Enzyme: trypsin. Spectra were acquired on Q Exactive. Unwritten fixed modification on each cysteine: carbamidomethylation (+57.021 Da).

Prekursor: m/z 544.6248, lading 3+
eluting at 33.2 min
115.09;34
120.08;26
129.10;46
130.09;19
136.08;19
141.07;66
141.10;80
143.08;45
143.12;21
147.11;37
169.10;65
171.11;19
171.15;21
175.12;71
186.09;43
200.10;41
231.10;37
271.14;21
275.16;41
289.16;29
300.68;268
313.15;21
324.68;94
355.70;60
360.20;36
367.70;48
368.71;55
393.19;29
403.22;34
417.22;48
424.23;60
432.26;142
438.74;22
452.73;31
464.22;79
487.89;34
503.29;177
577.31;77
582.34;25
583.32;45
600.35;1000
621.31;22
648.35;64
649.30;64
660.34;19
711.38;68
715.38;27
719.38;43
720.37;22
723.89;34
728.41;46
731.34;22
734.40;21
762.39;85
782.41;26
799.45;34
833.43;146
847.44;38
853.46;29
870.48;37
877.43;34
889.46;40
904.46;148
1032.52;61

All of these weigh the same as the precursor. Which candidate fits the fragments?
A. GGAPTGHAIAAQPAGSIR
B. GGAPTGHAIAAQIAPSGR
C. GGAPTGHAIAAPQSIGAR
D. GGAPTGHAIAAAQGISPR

Final answer: A, GGAPTGHAIAAQPAGSIR. Matched ions (b and y): 17 for A, 15 for B, 13 for C and 12 for D.

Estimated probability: 99%
Labelled peaks: 115.09 internal AA-CO; 141.10 internal AP-CO; 143.08 internal AA; 169.10 internal AP; 175.12 y1; 186.09 b3; 200.10 internal AQ; 271.14 internal AAQ; 300.68 y6++; 313.15 internal PAGS; 355.70 y7-H2O++; 393.19 internal PTGH; 417.22 b10++; 432.26 y4; 452.73 b11++; 464.22 internal PTGHA; 503.29 y5; 577.31 internal PTGHAI; 582.34 y6-H2O; 583.32 y6-NH3; 600.35 y6; 621.31 a8; 649.30 b8; 711.38 y7-NH3; 715.38 y15-NH3++; 720.37 b17-H2O++; 723.89 y15++; 728.41 y7; 734.40 a9; 762.39 b9; 782.41 y8-NH3; 799.45 y8; 833.43 b10; 870.48 y9; 904.46 b11; 1032.52 b12